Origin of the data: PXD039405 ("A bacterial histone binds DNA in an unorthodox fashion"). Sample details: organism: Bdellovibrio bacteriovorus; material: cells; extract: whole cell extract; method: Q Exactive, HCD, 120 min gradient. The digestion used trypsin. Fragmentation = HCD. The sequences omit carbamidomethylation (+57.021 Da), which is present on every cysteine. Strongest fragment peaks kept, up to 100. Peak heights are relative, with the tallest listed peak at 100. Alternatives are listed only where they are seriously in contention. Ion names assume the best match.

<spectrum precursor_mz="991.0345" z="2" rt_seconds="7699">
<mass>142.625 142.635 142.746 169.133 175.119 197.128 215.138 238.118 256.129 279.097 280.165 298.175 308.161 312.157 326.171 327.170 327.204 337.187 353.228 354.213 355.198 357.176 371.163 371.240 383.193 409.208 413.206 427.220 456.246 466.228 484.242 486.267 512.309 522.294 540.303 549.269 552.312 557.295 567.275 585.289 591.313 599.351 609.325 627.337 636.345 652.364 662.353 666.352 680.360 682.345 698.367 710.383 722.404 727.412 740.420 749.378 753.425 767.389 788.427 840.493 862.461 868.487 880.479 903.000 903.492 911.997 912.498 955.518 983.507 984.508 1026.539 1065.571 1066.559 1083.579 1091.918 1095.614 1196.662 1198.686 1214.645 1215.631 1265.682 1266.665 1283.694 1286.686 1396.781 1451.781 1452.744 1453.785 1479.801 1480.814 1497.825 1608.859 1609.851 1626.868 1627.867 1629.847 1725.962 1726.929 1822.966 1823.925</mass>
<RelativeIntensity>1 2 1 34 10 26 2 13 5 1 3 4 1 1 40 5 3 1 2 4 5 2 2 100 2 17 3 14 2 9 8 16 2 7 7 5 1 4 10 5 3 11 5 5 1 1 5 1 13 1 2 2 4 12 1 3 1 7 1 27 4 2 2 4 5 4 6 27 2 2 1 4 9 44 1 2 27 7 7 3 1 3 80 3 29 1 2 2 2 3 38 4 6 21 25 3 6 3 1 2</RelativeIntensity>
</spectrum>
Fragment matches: 371.240 is y3, 1283.694 is y11, 1083.579 is y9, 326.171 is internal-PVE, 1497.825 is y13, 169.133 is internal-PV-CO, 1396.781 is y12, 1196.662 is y10, 840.493 is y7, 955.518 is y8, 197.128 is internal-PV, 1627.867 is y14 M+1, 1626.868 is y14, 486.267 is y4, 427.220 is internal-TPVE, 680.360 is b7-H2O, 238.118 is b3-H2O, 727.412 is y6, 599.351 is y5, 175.119 is y1, 567.275 is b6-H2O, 1066.559 is y9-NH3, 466.228 is b5-H2O, 484.242 is b5, 540.303 is internal-PVETL, 767.389 is b8-H2O, 1609.851 is y14-NH3, 912.498 is y16^2 M+1, 355.198 is b4, 903.492 is y16-NH3^2, 256.129 is b3, 627.337 is internal-PVETLS, 585.289 is b6, 911.997 is y16^2, 903.000 is y16-H2O^2, 557.295 is a6, 1608.859 is y14-H2O, 1065.571 is y9-H2O, 354.213 is y3-NH3, 298.175 is internal-TPV, 327.204 is a4, 1266.665 is y11-NH3, 1480.814 is y13-NH3, 280.165 is internal-TPV-H2O, 456.246 is a5, 215.138 is internal-TL, 698.367 is b7, 357.176 is internal-LQD, 880.479 is b9-H2O, 353.228 is y3-H2O, 710.383 is y6-NH3, 1479.801 is y13-H2O, 1265.682 is y11-H2O, 308.161 is internal-PVE-H2O, 312.157 is internal-DPV, 337.187 is b4-H2O, 1026.539 is b10
Potential peptides:
1. GTPVETLSLQDLQLDPVR, probability 0.99
Modified residues: none; Formula: C86H145N23O30; Precursor mass error: +0.8 ppm; Intensity explained: 85%; Backbone bonds with an ion: 15 of 17; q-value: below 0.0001; Species: Bdellovibrio bacteriovorus; Neutral mass: 1980.054 Da; Residues whose order the peaks leave open: G1-T2, P16-V17